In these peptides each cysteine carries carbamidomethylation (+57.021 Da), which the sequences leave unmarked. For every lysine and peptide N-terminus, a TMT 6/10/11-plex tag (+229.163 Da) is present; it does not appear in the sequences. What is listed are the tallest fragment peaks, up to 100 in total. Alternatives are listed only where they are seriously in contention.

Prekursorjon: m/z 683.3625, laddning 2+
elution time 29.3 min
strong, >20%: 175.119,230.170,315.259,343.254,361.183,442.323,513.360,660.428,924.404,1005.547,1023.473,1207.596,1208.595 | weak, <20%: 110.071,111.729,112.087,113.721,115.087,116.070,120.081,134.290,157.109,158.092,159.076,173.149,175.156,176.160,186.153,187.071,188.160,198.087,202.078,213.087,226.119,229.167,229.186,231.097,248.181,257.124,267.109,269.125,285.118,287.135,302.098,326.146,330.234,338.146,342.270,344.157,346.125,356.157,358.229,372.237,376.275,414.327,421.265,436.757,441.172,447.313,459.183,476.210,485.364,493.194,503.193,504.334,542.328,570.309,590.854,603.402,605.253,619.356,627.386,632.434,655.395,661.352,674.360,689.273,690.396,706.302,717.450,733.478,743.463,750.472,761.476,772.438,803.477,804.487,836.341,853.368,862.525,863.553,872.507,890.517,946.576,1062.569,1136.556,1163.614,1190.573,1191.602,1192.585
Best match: IVAFTEDGER
Match confidence: 0.99
Next best: nothing close
Mods: only the fixed ones; Monoisotopic mass: 1364.7139 Da; Mass error: -2.5 ppm; Intensity explained: 69%; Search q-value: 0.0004; Observed mass: 1364.710 Da; Stretches of unproven order: none
Marked peaks:
ion	m/z
y1	175.119
y3	361.183
y4	476.210
y5	605.253
y6	706.302
y7	853.368
y8	924.404
y9	1023.473
b1	343.254
b2	442.323
b3	513.360
b4	660.428
b5	761.476
b6	890.517
b7	1005.547
b8	1062.569
b9	1191.602
y1-H2O	157.109
y1-NH3	158.092
y2-NH3	287.135
y3-NH3	344.157
y4-NH3	459.183
y6-NH3	689.273
y7-NH3	836.341
b5-H2O	743.463
b6-H2O	872.507
a1	315.259
a2	414.327
a3	485.364
a4	632.434
a5	733.478
a6	862.525
a9	1163.614
precursor-H2O 2+	674.360
int(GE-CO)	159.076
int(GE)	187.071
int(TE-H2O)	213.087
int(TE)	231.097
int(EDG)	302.098
int(TED)	346.125
int(FTED)	493.194
imm(R-NH3)	112.087
imm(F)	120.081
whole tag	230.170

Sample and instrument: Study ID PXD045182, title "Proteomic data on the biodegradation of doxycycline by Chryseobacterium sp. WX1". Species of origin: Chryseobacterium sp. P567. Sample conditions: strain: WX1; material: cells; time: 24 h; medium: doxycycline degradation medium. Enzyme used for proteolysis: trypsin. Fragment spectra were generated by HCD and measured on Orbitrap Exploris 480.